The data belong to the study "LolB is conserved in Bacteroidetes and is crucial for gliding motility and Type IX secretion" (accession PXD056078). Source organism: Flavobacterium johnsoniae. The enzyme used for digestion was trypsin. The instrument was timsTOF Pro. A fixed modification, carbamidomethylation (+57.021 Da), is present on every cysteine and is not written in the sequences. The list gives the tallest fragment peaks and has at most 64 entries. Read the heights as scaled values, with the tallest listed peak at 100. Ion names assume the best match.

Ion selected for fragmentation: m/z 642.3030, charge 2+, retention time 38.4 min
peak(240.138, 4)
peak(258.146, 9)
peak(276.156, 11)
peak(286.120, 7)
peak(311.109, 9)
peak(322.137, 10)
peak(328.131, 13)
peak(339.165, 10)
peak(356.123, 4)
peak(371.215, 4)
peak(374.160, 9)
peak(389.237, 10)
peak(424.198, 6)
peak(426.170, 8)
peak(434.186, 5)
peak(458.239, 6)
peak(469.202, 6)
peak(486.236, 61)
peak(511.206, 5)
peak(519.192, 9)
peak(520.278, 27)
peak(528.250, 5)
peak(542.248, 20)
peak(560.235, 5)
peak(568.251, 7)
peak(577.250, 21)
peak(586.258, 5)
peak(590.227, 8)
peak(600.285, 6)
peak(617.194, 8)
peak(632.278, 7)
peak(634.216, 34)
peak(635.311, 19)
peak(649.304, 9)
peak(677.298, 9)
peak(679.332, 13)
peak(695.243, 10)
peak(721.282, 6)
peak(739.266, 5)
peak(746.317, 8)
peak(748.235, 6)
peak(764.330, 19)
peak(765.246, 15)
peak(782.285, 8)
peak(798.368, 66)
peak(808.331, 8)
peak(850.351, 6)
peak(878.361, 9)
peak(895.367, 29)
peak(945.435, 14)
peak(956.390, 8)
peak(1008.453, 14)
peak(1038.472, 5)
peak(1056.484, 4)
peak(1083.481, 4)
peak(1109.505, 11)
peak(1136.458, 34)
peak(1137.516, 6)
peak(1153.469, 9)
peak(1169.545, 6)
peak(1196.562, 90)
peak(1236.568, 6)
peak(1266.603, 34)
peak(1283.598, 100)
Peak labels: 276.156 = y2; 389.237 = y3; 520.278 = y4; 635.311 = y5; 798.368 = y6; 945.435 = y7; 339.165 = b3; 486.236 = b4; 649.304 = b5; 764.330 = b6; 895.367 = b7; 1008.453 = b8; 258.146 = y2-H2O; 1056.484 = y8-NH3; 528.250 = y8-H2O²⁺; 1153.469 = y9-NH3; 577.250 = y9-NH3²⁺; 322.137 = b3-NH3; 469.202 = b4-NH3; 632.278 = b5-NH3; 746.317 = b6-H2O; 458.239 = a4; 1283.598 = precursor; 426.170 = int(FYD)
Top hit: ID(-h2o)QFYDMIEK
Reliability: probable, 85%
Theoretical neutral mass: 1282.5904 Da
Mass error: +0.8 ppm
Intensity explained: 51%
Bonds covered: 6 of 9
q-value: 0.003
Residues whose order the peaks leave open: I1-Q3, E9-K10